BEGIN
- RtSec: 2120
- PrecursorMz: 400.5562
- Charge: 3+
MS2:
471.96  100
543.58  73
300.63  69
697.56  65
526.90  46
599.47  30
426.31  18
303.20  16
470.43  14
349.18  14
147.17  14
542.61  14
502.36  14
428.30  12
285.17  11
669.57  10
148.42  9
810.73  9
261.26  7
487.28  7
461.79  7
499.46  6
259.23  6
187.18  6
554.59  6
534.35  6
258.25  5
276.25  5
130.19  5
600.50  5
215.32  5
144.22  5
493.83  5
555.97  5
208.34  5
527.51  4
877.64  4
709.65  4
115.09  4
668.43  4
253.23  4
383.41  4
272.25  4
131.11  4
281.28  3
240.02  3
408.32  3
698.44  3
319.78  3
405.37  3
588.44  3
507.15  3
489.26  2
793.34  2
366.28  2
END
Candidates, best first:
* ETLQKLPEEI 0.45
Neutral mass: 1198.647 Da
Peak annotations: b(5)++ 300.63; b(8)++ 470.43; b(7) 810.73; y(2) 261.26; y(4) 487.28

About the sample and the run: The sample analysed here came from Homo sapiens. Experimental condition: material: blood plasma, immunodepleted of 14 abundant proteins. Digest: trypsin. Acquisition: CID on LTQ Orbitrap Elite. The fragment scans are low resolution (about ±0.5 m/z).